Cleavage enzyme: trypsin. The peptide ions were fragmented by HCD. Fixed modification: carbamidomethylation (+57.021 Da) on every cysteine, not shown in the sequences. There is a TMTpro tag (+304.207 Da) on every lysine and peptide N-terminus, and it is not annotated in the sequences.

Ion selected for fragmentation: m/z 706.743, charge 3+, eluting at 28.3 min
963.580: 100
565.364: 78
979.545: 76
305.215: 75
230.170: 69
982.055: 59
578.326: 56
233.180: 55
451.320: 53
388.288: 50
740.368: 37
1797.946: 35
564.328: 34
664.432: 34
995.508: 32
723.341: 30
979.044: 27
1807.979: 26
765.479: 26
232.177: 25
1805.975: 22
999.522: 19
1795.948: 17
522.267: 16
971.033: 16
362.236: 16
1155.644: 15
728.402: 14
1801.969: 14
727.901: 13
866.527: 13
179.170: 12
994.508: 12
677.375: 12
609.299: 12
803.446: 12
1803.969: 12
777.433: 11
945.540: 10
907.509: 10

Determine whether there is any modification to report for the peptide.
None.

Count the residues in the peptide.
Residue count: 11.

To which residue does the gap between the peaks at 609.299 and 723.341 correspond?
Between the peaks lies a gap of 114.042, matching asparagine (N), for which the residue mass is 114.043.

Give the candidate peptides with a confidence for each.
GCSNKPTTVNK - secure

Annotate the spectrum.
451.32 y_1 | 565.36 y_2 | 664.43 y_3 | 765.48 y_4 | 866.53 y_5 | 963.58 y_6 | 362.24 b_1 | 522.27 b_2 | 609.30 b_3 | 723.34 b_4 | 1155.64 b_5 | 578.33 b_5^2+ | 677.38 b_7^2+ | 727.90 b_8^2+ | 777.43 b_9^2+ | 305.22 cleaved tag | 728.40 b_8^2+ isotope